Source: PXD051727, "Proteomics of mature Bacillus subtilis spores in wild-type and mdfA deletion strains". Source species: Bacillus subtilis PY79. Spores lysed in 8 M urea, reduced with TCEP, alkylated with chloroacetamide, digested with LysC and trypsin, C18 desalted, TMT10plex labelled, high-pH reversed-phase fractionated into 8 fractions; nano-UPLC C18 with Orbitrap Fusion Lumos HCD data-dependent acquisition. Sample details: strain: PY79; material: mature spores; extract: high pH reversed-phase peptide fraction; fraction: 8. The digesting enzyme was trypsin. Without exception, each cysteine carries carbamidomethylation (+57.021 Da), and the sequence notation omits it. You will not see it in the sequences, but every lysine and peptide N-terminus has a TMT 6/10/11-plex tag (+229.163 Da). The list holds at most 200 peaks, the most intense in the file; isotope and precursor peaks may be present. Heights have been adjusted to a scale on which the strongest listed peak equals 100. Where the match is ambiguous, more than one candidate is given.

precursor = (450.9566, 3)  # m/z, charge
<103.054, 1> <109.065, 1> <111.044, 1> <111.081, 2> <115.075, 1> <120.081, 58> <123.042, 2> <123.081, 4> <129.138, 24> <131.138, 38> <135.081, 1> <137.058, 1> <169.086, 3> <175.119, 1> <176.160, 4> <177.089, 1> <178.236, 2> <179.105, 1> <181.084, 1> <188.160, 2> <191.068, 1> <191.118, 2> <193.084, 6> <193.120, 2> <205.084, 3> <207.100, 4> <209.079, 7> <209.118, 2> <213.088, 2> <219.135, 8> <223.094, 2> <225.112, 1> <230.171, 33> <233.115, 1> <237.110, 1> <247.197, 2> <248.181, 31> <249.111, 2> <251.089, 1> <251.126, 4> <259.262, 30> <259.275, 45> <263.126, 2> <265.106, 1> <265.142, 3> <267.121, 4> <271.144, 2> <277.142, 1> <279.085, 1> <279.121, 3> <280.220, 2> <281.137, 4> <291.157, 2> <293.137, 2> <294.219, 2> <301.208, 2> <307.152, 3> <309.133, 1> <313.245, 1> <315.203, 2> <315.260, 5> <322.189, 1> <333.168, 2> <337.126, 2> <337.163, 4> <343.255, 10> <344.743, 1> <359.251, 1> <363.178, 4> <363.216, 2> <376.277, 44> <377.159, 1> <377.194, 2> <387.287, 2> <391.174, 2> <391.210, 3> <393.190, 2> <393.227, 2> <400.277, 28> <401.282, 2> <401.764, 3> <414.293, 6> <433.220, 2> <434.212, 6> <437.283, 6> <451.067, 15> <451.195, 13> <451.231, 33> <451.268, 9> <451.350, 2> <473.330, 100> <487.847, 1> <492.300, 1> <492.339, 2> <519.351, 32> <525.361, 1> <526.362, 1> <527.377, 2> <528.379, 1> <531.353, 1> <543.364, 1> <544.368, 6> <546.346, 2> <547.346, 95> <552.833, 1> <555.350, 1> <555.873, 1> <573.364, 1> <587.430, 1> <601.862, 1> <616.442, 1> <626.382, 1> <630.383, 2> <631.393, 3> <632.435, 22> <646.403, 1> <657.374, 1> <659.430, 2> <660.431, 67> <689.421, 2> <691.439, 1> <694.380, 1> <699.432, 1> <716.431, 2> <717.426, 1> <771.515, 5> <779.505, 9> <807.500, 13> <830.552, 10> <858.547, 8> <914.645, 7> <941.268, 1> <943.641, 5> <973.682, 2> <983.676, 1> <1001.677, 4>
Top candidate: IGFLFAPK
P(correct): 0.99
Alternatives: none found
PTMs: only the fixed ones
Molecular formula: C62[13C]8H109N11[15N]2O13
Explained intensity: 58%
Cleavages seen: 7 of 7
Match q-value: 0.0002
Protein: Probable N-acetyl-LL-diaminopimelate aminotransferase (dapX, P16524)
Organism: Bacillus subtilis
Residues whose order the peaks leave open: none
Peaks accounted for: 120.081 imm F, 129.138 reporter, 131.138 reporter, 230.171 cleaved tag, 315.260 a1, 343.255 b1, 359.251 y1-NH3, 376.277 y1, 400.277 b2, 401.282 b2 isotope, 473.330 y2, 519.351 a3, 544.368 y3, 547.346 b3, 632.435 a4, 660.431 b4, 691.439 y4, 779.505 a5, 807.500 b5